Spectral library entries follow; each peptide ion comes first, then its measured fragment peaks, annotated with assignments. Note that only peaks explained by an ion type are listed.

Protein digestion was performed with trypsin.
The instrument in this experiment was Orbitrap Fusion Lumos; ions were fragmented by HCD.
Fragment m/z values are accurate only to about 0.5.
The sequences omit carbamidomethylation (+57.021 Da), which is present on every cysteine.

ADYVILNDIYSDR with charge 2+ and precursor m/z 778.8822
175.12 ... 150 = y1
187.12 ... 41 = b2
350.14 ... 596 = b3
351.15 ... 82 = b3 13C
360.21 ... 27 = y3-17
377.21 ... 97 = y3
421.21 ... 172 = a4
449.23 ... 280 = b4
450.09 ... 84 = b4 13C
523.25 ... 44 = y4-17
534.34 ... 45 = a5
540.28 ... 149 = y4
541.23 ... 55 = y4 13C
562.35 ... 95 = b5
563.27 ... 43 = b5 13C
653.37 ... 286 = y5
654.36 ... 67 = y5 13C
768.39 ... 128 = y6
769.37 ... 50 = y6 13C
865.42 ... 59 = y7-17
882.43 ... 639 = y7
883.43 ... 220 = y7 13C
978.55 ... 59 = y8-17
979.44 ... 35 = y8-17 13C
995.57 ... 999 = y8
996.53 ... 425 = y8 13C
1108.64 ... 899 = y9
1109.56 ... 470 = y9 13C
1207.71 ... 146 = y10
1208.69 ... 129 = y10 13C
1370.76 ... 29 = y11
P(correct): 99%

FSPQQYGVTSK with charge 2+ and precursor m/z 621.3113
207.19 ... 129 = a2
234.20 ... 49 = y2
235.16 ... 63 = b2
335.26 ... 87 = y3
434.37 ... 15 = y4
446.93 ... 62 = y8-18^2+
455.94 ... 34 = y8^2+
491.38 ... 91 = y5
492.34 ... 18 = y5 13C
504.50 ... 999 = y9^2+
548.04 ... 67 = y10^2+
612.54 ... 21 = precursor-18^2+
654.41 ... 156 = y6
655.37 ... 45 = y6 13C
764.48 ... 39 = y7-18
765.45 ... 110 = y7-17
766.45 ... 33 = y7-17 13C
782.50 ... 233 = y7
783.49 ... 86 = y7 13C
892.56 ... 23 = y8-18
893.51 ... 85 = y8-17
894.47 ... 33 = y8-17 13C
910.55 ... 121 = y8
911.53 ... 54 = y8 13C
1007.58 ... 256 = y9
1008.56 ... 136 = b9
1094.58 ... 21 = y10
P(correct): 99%

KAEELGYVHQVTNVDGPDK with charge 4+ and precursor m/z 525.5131
262.21 ... 68 = y2
266.17 ... 59 = y5^2+
329.25 ... 66 = b3
359.24 ... 179 = y3
416.28 ... 713 = y4
417.26 ... 128 = y4 13C
441.23 ... 58 = b4-17
458.25 ... 318 = b4
459.28 ... 80 = b4 13C
513.33 ... 124 = y5-18
514.46 ... 244 = b9^2+
531.27 ... 999 = y5
532.32 ... 294 = y5 13C
571.38 ... 99 = b5
578.52 ... 853 = b10^2+
605.56 ... 119 = y11^2+
628.15 ... 683 = b11^2+
630.36 ... 202 = y6
631.40 ... 73 = y6 13C
669.59 ... 637 = b12-18^2+
678.57 ... 249 = b12^2+
726.67 ... 449 = b13-18^2+
735.64 ... 934 = b13^2+
744.38 ... 118 = y7
745.33 ... 59 = y7 13C
765.08 ... 76 = y14^2+
785.22 ... 64 = b14^2+
890.52 ... 110 = b8
1027.54 ... 151 = b9
1028.51 ... 95 = b9 13C
P(correct): 99%

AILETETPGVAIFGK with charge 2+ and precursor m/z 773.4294
157.12 ... 336 = a2
185.12 ... 470 = b2
204.17 ... 108 = y2
298.23 ... 205 = b3
351.21 ... 294 = y3
352.14 ... 66 = y3 13C
394.91 ... 64 = y8^2+
399.20 ... 53 = a4
427.30 ... 103 = b4
464.32 ... 135 = y4
510.31 ... 55 = b5-18
535.32 ... 204 = y5
536.34 ... 48 = y5 13C
551.41 ... 63 = y11-18^2+
639.38 ... 60 = b6-18
691.44 ... 118 = y7
770.46 ... 50 = y8-18
788.51 ... 999 = y8
789.47 ... 338 = y8 13C
889.58 ... 388 = y9
890.53 ... 162 = y9 13C
1000.58 ... 64 = y10-18
1018.64 ... 217 = y10
1019.66 ... 111 = y10 13C
1101.67 ... 115 = y11-18
1119.67 ... 470 = y11
1120.64 ... 234 = y11 13C
1230.64 ... 112 = y12-18
1231.79 ... 61 = y12-18 13C
1248.77 ... 295 = y12
1249.70 ... 140 = y12 13C
1361.77 ... 155 = y13
1362.83 ... 99 = y13 13C
P(correct): 99%

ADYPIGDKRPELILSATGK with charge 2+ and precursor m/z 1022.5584
204.14 ... 94 = y2
305.23 ... 180 = y3
350.11 ... 59 = b3
376.27 ... 93 = y4
447.24 ... 64 = b4
463.28 ... 159 = y5
464.26 ... 46 = y5 13C
576.39 ... 92 = y6
657.14 ... 230 = y12^2+
732.37 ... 43 = b7
743.17 ... 44 = y14^2+
839.04 ... 39 = y16-18^2+
848.36 ... 355 = y16^2+
929.85 ... 999 = y17^2+
1013.93 ... 239 = precursor-18^2+
1016.62 ... 49 = b9
1028.67 ... 51 = y10
1184.71 ... 54 = y11
1185.78 ... 35 = y11 13C
1312.88 ... 187 = y12
1313.89 ... 122 = y12 13C
1440.82 ... 36 = a13
1468.83 ... 80 = b13
1469.82 ... 70 = b13 13C
1484.91 ... 94 = y14
1485.99 ... 53 = y14 13C
1553.97 ... 59 = a14
1581.94 ... 86 = b14
1582.93 ... 75 = b14 13C
1695.12 ... 73 = y16
1696.11 ... 60 = y16 13C
1712.02 ... 46 = a16
1739.99 ... 66 = b16
1741.04 ... 61 = b16 13C
P(correct): 99%

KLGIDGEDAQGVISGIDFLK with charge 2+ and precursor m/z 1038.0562
522.37 ... 400 = y4
527.25 ... 359 = b5
692.45 ... 253 = y6
712.04 ... 282 = b15-18^2+
713.37 ... 236 = b7
779.43 ... 379 = y7
828.47 ... 398 = b8
892.58 ... 456 = y8
899.67 ... 239 = b9 or b18-18^2+
1028.86 ... 999 = precursor-18^2+
1048.64 ... 332 = y10
1183.56 ... 333 = b12
1247.78 ... 500 = y12
1296.75 ... 258 = b13
1548.80 ... 877 = y15
1549.83 ... 333 = y15 13C
1663.88 ... 672 = y16
1664.93 ... 367 = y16 13C
P(correct): 99%